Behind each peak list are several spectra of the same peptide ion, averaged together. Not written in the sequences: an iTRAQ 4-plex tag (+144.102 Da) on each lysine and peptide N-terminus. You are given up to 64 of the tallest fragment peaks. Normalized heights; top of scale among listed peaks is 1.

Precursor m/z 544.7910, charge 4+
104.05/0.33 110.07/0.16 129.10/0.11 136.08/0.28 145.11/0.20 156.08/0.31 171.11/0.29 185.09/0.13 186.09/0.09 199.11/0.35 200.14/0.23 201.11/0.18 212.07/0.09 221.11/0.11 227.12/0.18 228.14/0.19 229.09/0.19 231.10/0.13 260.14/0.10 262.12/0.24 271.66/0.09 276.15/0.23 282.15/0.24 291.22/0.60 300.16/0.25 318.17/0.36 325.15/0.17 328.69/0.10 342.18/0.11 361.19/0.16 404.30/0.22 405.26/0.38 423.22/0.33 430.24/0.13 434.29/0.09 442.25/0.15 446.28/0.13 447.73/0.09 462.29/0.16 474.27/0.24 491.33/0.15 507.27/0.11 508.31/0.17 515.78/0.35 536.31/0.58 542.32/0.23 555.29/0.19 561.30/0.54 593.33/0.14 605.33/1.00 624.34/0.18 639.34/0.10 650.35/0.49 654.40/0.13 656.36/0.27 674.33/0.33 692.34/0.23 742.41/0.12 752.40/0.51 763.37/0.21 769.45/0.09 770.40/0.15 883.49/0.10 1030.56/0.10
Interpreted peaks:
291.22 → y1+
561.30 → b4+
405.26 → y2+
515.78 → y7++
674.33 → b5-H2O+
104.05 → imm(M)
656.36 → y4+
474.27 → b3+
692.34 → b5+
542.32 → y3+
145.11 → tag ion
110.07 → imm(H)
361.19 → b2+
442.25 → y6++
446.28 → a3+
507.27 → y7-NH3++
342.18 → int(LNN)
883.49 → y6+
260.14 → b1+
639.34 → y4-NH3+
328.69 → y4++
1030.56 → y7+
769.45 → y5+
271.66 → y3++
Putative peptide: DTLSMLNNIFNINHNK
Confidence in the match: confident, 99%
Close rivals: none close
Molecular formula: C89[13C]6H154N26[15N]2O28S
Calculated mass: 2175.1350 Da
Intensity explained: 36%
Cleavages seen: 12 of 15
From protein: Protein DOP1 homolog PFC0245c (PFC0245c, O97239)

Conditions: Material from Plasmodium falciparum was analysed. Fragmentation technique: HCD.